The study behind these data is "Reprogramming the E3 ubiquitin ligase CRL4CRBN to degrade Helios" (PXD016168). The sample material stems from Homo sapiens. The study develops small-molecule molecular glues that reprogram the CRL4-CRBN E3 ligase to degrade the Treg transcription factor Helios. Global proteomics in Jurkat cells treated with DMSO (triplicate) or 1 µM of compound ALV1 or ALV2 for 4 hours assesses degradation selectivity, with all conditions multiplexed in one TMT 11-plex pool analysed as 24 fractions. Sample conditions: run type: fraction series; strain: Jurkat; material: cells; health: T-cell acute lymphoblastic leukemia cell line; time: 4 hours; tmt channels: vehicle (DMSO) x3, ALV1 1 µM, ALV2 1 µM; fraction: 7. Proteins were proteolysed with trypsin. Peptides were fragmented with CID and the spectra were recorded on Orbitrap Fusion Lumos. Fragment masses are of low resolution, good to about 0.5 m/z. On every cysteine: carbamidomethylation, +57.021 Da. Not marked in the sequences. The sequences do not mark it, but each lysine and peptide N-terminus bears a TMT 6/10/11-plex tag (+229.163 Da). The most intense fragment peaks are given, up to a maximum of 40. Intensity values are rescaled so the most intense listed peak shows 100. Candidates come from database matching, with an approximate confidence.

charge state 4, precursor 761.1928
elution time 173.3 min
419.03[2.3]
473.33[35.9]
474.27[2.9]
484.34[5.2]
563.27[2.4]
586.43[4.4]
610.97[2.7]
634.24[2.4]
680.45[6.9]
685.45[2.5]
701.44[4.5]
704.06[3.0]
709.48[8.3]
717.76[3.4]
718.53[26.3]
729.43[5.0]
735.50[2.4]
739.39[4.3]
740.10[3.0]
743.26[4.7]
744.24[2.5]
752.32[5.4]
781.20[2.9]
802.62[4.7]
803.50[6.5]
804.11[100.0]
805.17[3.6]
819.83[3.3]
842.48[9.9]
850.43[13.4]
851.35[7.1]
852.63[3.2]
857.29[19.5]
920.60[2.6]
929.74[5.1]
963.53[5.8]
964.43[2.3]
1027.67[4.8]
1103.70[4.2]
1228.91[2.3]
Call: KPPLAAALGEAEPPGPVDATDLPK
Probability correct: 99%
PTMs: only the fixed ones
Elemental formula: C130[13C]12H232N29[15N]3O40
Precursor error: +0.1 ppm
Explained intensity: 60%
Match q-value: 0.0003
From protein: Cyclin-K (CCNK, O75909)
Peak annotations: y2 at 473.33, y3 at 586.43, y4 at 701.44, y5 at 802.62, y12++ at 718.53, b8++ at 610.97, b10++ at 704.06, b12++ at 804.11, b13++ at 852.63, b15++ at 929.74, b17++ at 1027.67, y12-H2O++ at 709.48, y2 iso1 at 474.27